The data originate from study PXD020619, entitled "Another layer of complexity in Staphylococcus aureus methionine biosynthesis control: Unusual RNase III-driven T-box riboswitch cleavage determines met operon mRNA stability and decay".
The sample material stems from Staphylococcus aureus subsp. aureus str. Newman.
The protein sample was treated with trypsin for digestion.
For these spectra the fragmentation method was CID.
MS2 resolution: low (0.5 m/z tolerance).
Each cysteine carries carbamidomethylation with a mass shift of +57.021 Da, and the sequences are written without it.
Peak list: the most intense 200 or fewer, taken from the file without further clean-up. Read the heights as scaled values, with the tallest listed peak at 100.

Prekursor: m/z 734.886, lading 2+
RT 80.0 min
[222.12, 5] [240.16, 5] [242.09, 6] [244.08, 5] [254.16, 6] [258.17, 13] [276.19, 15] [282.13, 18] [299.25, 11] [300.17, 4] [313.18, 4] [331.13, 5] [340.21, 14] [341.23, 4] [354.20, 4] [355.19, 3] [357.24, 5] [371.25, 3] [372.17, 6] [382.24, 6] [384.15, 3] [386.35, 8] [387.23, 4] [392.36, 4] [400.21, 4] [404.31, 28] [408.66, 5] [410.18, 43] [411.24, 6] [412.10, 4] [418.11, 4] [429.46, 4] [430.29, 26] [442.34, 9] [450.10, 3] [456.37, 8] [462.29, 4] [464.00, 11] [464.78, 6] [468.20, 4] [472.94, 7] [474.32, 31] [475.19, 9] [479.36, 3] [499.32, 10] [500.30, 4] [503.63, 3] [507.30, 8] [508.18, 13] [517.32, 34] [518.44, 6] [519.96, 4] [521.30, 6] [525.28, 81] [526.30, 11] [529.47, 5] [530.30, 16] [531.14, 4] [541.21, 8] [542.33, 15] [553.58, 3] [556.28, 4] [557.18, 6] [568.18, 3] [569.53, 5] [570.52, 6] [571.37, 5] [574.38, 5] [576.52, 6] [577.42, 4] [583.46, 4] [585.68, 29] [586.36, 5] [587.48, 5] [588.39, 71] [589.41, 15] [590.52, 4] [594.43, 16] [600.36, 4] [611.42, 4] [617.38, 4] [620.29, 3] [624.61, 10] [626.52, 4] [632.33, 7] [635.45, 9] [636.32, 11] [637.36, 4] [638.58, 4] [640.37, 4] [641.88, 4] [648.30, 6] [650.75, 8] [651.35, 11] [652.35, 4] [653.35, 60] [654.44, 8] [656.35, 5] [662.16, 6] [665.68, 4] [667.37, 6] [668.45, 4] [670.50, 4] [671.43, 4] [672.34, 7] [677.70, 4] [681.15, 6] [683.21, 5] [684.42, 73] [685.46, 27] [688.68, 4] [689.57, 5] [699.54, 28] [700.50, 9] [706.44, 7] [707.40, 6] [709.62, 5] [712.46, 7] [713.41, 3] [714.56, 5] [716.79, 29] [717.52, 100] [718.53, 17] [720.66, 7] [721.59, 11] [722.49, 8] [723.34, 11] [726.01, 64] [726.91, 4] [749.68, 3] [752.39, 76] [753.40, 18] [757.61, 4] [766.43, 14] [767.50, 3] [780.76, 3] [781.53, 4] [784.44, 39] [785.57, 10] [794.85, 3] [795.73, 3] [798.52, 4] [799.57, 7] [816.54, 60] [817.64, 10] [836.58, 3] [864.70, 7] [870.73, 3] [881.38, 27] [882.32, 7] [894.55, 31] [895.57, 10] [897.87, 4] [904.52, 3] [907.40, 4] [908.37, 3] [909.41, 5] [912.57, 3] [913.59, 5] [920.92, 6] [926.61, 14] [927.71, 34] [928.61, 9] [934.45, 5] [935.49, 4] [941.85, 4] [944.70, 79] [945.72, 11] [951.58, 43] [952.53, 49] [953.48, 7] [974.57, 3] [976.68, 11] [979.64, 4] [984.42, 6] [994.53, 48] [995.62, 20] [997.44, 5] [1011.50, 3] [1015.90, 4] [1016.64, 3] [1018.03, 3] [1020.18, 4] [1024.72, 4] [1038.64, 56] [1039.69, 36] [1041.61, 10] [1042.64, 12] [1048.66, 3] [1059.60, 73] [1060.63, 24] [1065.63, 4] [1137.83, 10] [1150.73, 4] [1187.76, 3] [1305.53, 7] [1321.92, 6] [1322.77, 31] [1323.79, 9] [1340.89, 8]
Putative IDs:
#1 [-17.0265]-QGLQDQVEALKEK	secure, 99%
Modified residues: cyclisation to pyroglutamate on the N-terminus; Theoretical neutral mass: 1467.7569 Da; Cleavages seen: 10 of 12; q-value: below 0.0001; From protein: Bifunctional protein FolD (folD, A6QFS2); Protein's organism: Staphylococcus aureus
Marked peaks:
717.52  y6
525.28  b5
944.70  y8
752.39  b7
1059.60  y9
588.39  y5
726.01  prec-H2O^2+
816.54  y7
653.35  b6
952.53  b9
410.18  b4
517.32  y4
1322.77  b12
404.31  y3
881.38  b8
1060.63  y9 isotope
753.40  b7 isotope
282.13  b3
718.53  y6 isotope
594.43  y10^2+
530.30  y9^2+
276.19  y2
589.41  y5 isotope
926.61  y8-H2O
258.17  y2-H2O
508.18  b5-NH3
1042.64  y9-NH3
526.30  b5 isotope
945.72  y8 isotope
636.32  b6-NH3
1041.61  y9-H2O
817.64  y7 isotope
1323.79  b12 isotope
654.44  b6 isotope
507.30  b5-H2O
953.48  b9 isotope
882.32  b8 isotope
254.16  a3
411.24  b4 isotope
382.24  a4
518.44  y4 isotope
934.45  b9-H2O
1065.63  b10
637.36  b6-NH3 isotope
798.52  y7-H2O
1187.76  y10